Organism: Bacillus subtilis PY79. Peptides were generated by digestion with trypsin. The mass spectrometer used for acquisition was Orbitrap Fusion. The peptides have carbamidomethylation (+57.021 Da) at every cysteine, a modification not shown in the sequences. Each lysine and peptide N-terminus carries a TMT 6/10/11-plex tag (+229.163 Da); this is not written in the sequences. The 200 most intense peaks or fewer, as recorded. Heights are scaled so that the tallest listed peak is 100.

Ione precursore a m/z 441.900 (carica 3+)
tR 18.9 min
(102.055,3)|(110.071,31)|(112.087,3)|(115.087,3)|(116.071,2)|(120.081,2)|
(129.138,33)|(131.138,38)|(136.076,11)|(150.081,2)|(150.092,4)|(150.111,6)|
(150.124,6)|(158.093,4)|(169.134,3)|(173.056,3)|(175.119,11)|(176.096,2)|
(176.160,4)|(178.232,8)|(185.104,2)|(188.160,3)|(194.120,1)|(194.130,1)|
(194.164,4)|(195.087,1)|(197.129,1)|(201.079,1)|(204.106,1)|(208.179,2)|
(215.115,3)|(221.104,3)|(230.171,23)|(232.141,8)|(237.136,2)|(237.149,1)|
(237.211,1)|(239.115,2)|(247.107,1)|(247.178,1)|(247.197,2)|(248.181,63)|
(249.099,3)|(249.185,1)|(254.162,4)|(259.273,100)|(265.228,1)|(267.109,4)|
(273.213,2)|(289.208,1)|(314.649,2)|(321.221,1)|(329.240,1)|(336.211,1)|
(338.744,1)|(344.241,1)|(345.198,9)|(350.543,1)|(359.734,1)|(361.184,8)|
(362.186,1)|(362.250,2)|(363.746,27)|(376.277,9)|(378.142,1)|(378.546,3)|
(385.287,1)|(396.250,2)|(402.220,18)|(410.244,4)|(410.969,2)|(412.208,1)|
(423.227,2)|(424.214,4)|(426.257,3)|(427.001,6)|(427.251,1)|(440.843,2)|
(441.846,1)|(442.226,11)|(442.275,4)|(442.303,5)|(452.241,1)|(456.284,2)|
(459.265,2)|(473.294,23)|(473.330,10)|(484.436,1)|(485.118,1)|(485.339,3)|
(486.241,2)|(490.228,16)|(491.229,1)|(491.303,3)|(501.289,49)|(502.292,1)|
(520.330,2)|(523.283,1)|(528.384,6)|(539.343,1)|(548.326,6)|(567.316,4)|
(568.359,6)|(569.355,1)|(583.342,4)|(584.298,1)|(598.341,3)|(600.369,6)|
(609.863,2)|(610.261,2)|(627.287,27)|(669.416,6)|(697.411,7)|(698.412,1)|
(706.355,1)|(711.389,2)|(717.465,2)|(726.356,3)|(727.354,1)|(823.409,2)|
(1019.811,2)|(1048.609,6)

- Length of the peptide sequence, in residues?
  It has 10 residues.

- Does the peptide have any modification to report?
  Yes, it is modified: deamidation on N1.

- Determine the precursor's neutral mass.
  That works out to 1322.678 Da: (m/z − 1.00728) × 3.

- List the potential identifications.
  {"N[+0.9840]GVPVHEEGR": "99%"}

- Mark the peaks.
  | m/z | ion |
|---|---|
| 102.06 | imm. E |
| 110.07 | imm. H |
| 112.09 | imm. R-NH3 |
| 129.14 | reporter |
| 131.14 | reporter |
| 158.09 | y1-NH3 |
| 175.12 | y1 |
| 215.12 | y2-NH3 |
| 230.17 | cleaved tag |
| 232.14 | y2 |
| 345.20 | b1 |
| 361.18 | y3 |
| 362.19 | y3 13C |
| 402.22 | b2 |
| 412.21 | y7++ |
| 473.29 | a3 |
| 490.23 | y4 |
| 491.23 | y4 13C |
| 501.29 | b3 |
| 502.29 | b3 13C |
| 598.34 | b4 |
| 610.26 | y5-NH3 |
| 627.29 | y5 |
| 669.42 | a5 |
| 697.41 | b5 |
| 698.41 | b5 13C |
| 726.36 | y6 |
| 727.35 | y6 13C |
| 823.41 | y7 |

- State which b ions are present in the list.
  b1, b2, b3, b4 and b5.

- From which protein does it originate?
  Bis(5'-nucleosyl)-tetraphosphatase PrpE [asymmetrical] (prpE, O31614), residues 29 to 38.

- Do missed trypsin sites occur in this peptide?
  The peptide contains none.